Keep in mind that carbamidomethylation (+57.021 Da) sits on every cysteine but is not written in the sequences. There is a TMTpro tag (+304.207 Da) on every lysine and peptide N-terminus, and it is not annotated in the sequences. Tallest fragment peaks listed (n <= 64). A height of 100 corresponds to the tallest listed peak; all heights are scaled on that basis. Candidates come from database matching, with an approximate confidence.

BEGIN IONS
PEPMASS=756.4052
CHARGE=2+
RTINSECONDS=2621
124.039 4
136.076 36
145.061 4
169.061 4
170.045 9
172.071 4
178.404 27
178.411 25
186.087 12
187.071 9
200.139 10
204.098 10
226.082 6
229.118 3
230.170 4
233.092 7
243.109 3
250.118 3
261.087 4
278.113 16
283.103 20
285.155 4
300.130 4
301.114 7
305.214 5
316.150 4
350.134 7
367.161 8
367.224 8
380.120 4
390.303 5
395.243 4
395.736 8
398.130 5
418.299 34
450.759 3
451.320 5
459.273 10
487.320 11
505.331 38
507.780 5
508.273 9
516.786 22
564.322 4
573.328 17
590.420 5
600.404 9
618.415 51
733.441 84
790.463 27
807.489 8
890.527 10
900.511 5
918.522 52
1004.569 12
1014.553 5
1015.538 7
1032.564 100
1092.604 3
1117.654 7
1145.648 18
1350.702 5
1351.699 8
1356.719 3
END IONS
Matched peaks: [(204.098, "y2"), (367.161, "y3"), (418.299, "b1"), (505.331, "b2"), (618.415, "b3"), (733.441, "b4"), (790.463, "b5"), (918.522, "b6"), (1032.564, "b7"), (1145.648, "b8"), (186.087, "y2-H2O"), (187.071, "y2-NH3"), (350.134, "y3-NH3"), (487.320, "b2-H2O"), (600.404, "b3-H2O"), (900.511, "b6-H2O"), (1014.553, "b7-H2O"), (1015.538, "b7-NH3"), (390.303, "a1"), (590.420, "a3"), (890.527, "a6"), (1004.569, "a7"), (1117.654, "a8"), (229.118, "internal LD"), (243.109, "internal QN"), (250.118, "internal YN-CO"), (278.113, "internal YN"), (300.130, "internal GQN"), (301.114, "internal DGQ"), (316.150, "internal SLD"), (136.076, "Imm-Y"), (305.214, "intact tag")]
Top candidate: LSLDGQNIYNA
Assignment confidence: 0.99
Not ruled out: none found
PTMs: only the fixed ones; Share of listed intensity explained: 70%; Neutral mass: 1510.796 Da

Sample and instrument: Organism: Homo sapiens. The proteins were cleaved with trypsin. The instrument in this experiment was Orbitrap Fusion Lumos; ions were fragmented by HCD.